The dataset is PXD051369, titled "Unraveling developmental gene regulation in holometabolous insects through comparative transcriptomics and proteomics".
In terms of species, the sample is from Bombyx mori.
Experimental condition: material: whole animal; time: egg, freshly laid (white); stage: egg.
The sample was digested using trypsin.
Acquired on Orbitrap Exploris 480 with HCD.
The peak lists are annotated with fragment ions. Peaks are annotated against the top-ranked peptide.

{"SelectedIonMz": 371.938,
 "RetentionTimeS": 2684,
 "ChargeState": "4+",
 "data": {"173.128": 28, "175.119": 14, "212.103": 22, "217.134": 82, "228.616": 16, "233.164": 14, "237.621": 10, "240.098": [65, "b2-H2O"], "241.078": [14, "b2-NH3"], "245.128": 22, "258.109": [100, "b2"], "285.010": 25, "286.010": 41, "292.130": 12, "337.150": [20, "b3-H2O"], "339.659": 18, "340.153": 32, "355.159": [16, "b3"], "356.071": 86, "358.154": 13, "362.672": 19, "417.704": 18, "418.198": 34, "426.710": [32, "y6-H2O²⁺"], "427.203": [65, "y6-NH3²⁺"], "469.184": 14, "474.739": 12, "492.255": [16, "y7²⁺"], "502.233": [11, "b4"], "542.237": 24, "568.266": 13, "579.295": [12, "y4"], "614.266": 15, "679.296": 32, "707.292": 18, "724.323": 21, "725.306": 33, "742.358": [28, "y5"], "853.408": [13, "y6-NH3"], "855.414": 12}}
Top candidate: EQPFLQYH[Carbamidomethyl]THK - less likely; or EQPFLQYHTH[Carbamidomethyl]K - less likely
The doubt is over which residue is modified.
Neutral mass: 1483.723 Da